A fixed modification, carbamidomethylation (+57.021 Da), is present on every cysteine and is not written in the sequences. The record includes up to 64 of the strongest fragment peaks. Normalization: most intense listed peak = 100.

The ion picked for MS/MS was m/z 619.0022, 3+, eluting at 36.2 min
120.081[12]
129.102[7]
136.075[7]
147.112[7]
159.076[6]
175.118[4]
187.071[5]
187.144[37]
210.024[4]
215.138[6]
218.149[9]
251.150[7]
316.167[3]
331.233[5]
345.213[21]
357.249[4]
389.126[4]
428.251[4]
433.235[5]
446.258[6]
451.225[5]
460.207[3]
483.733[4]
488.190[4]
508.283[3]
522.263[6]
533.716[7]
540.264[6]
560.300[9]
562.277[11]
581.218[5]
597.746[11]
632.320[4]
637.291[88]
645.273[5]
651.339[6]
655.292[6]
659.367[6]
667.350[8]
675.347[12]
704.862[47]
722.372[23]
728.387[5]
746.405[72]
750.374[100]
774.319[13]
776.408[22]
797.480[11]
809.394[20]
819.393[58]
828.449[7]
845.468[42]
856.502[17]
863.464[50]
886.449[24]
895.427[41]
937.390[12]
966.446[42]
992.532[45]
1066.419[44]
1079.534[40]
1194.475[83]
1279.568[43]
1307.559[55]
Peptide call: HLAEADIIFVSVNTPTK
ID confidence: 0.99
PTMs: none
Elemental formula: C84H135N21O26
Monoisotopic mass: 1853.9887 Da
Mass error: -2.1 ppm
Share of listed intensity explained: 39%
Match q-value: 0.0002
Observed mass: 1853.985 Da
Order not shown by the fragments: H1-L2, A3-E4, P15-T16
What each peak is:
750.374 → b7
637.291 → b6
746.405 → y7
863.464 → b8
992.532 → y9
845.468 → y8
345.213 → y3
120.081 → immonium F
560.300 → y5
129.102 → y1-H2O
828.449 → y8-NH3
147.112 → y1
251.150 → b2
446.258 → y4
659.367 → y6
522.263 → b5
728.387 → y7-H2O
451.225 → b4
428.251 → y4-H2O

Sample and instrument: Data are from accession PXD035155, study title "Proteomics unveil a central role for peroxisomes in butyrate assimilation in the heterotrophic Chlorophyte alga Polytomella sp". This one is from Polytomella sp. SAG 198.80. Conditions of this sample: strain: SAG 198.80; material: cells; medium: HBP medium with butyrate (1 gC/L); time: exponential growth phase. Digestion: trypsin. Tandem mass spectra were obtained on Q Exactive HF.